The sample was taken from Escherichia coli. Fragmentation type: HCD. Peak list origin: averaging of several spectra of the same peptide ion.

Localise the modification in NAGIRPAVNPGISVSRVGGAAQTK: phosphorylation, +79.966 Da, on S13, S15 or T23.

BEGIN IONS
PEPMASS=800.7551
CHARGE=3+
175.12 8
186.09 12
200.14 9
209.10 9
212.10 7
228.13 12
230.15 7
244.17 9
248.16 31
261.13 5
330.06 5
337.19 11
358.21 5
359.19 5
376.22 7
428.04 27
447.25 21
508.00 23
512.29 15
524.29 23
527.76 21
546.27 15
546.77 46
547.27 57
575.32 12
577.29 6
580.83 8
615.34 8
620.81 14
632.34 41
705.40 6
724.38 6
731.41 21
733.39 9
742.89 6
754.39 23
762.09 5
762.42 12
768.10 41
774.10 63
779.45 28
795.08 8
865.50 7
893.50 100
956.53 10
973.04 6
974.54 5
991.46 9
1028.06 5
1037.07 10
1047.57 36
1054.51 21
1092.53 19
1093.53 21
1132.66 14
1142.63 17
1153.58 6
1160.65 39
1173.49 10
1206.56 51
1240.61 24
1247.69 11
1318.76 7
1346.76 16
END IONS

site: S15 | peptide: NAGIRPAVNPGISVS[+79.9663]RVGGAAQTK. The assignment to S15 agrees with y10++ at 527.76, y10 at 1054.51 and b14 at 1346.76, while the assignment to S13 does not. Placement on S15 fits y2 at 248.16, y7 at 632.34 and y8 at 731.41; placement on T23 does not.

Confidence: very strong
Ion assignments:
* 248.16 = y2
* 376.22 = y3
* 447.25 = y4
* 575.32 = y6
* 632.34 = y7
* 731.41 = y8
* 1054.51 = y10
* 527.76 = y10++
* 1153.58 = y11
* 577.29 = y11++
* 1240.61 = y12
* 620.81 = y12++
* 754.39 = y15++
* 186.09 = b2
* 512.29 = b5
* 779.45 = b8
* 893.50 = b9
* 1047.57 = b11
* 524.29 = b11++
* 1160.65 = b12
* 580.83 = b12++
* 1247.69 = b13
* 1346.76 = b14
* 230.15 = y2-H2O
* 358.21 = y3-H2O
* 359.19 = y3-NH3
* 956.53 = y10-H3PO4
* 705.40 = y15-H3PO4++
* 762.42 = b8-NH3
* 615.34 = b13-H2O++
* 1028.06 = b22-H3PO4++
* 865.50 = a9
* 1132.66 = a12
* 1318.76 = a14
* 768.10 = precursor-H3PO4+++
* 795.08 = precursor-NH3+++
* 212.10 = int(NP)